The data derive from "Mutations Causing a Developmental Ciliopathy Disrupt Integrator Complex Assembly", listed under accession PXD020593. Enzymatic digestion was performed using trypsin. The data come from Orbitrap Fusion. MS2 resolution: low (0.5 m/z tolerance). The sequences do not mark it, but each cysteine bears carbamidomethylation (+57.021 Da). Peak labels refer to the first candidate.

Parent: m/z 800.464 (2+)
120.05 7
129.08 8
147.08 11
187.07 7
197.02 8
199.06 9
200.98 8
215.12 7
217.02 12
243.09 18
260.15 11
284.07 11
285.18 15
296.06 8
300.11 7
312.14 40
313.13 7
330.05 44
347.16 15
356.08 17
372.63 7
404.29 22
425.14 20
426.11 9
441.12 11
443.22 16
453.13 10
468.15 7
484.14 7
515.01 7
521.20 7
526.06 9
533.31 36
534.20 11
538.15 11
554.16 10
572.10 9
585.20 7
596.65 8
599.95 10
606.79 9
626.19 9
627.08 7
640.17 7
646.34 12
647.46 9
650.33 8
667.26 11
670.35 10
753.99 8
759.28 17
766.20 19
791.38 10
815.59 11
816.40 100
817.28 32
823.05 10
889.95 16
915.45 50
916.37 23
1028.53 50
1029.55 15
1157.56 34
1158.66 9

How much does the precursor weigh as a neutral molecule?
(m/z − 1.00728) × 2 = 1598.913 Da.

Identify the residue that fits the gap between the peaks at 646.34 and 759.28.
Peak-to-peak difference 112.94; matches leucine or isoleucine (L/I), residue mass 113.08.

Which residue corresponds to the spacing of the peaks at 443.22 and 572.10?
Taking the difference yields 128.88, in agreement with glutamate (E), residue mass 129.04.

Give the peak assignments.
y1	147.08
y2	260.15
y3	347.16
y4	404.29
y5	533.31
y6	646.34
y7	759.28
y8	816.40
y9	915.45
y10	1028.53
y10(2+)	515.01
y11	1157.56
b2	217.02
b3	330.05
b4	443.22
b5	572.10
y1-18	129.08
y2-17	243.09
b2-18	199.06
b3-18	312.14
b4-18	425.14
b5-18	554.16
b6-18	667.26
parent-18(2+)	791.38
y5+i	534.20
y8+i	817.28
y9+i	916.37
y10+i	1029.55
y11+i	1158.66

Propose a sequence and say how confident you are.
ESILELVGLLEGSLK (prob. 99%)

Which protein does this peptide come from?
Tyrosine-protein kinase Abl (Abl, P00522, Drosophila melanogaster), residues 1519 to 1533.

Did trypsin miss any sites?
Count: 0.

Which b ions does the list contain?
b2, b3, b4 and b5.

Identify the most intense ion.
m/z 816.40 is due to y8, that is, the last 8 residues (GLLEGSLK), charge 1+.